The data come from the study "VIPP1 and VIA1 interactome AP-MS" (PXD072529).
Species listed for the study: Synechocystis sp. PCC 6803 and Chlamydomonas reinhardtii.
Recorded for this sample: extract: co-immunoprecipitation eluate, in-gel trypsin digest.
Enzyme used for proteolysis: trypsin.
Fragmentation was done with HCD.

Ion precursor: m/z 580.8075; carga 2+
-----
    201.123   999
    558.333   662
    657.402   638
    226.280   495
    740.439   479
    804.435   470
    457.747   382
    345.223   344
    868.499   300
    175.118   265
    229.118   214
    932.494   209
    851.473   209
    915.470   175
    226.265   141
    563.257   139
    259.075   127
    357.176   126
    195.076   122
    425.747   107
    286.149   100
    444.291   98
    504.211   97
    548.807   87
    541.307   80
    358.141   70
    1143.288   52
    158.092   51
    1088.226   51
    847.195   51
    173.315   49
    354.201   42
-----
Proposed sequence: DLQM(+15.99)VNVGLR
Probability correct: 99%
Modified residues: oxidation on M4
Elemental formula: C48H85N15O16S
Error: -1.3 ppm
Explained intensity: 71%
Backbone bonds with an ion: 7 of 9
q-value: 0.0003
Source protein: Prohibitin (CHLRE_02g088000v5, A8I8V6)
Location: 94-103
Neutral mass: 1159.600 Da
Stretches of unproven order: D1-L2, G8-L9
Matched peaks:
-----
    201.123   999 (a2)
    558.333   662 (y5)
    657.402   638 (y6)
    226.280   495 (?)
    740.439   479 (y7-CH4SO)
    804.435   470 (y7)
    457.747   382 (?)
    345.223   344 (y3)
    868.499   300 (y8-CH4SO)
    175.118   265 (y1)
    229.118   214 (b2)
    932.494   209 (y8)
    851.473   209 (?)
    915.470   175 (y8-NH3)
    226.265   141 (?)
    563.257   139 (?)
    259.075   127 (?)
    357.176   126 (b3)
    195.076   122 (?)
    425.747   107 (?)
    286.149   100 (?)
    444.291   98 (y4)
    504.211   97 (b4)
    548.807   87 (prec-CH4SO(2+))
    541.307   80 (y5-NH3)
    358.141   70 (?)
    1143.288   52 (?)
    158.092   51 (y1-NH3)
    1088.226   51 (?)
    847.195   51 (?)
    173.315   49 (?)
    354.201   42 (?)
-----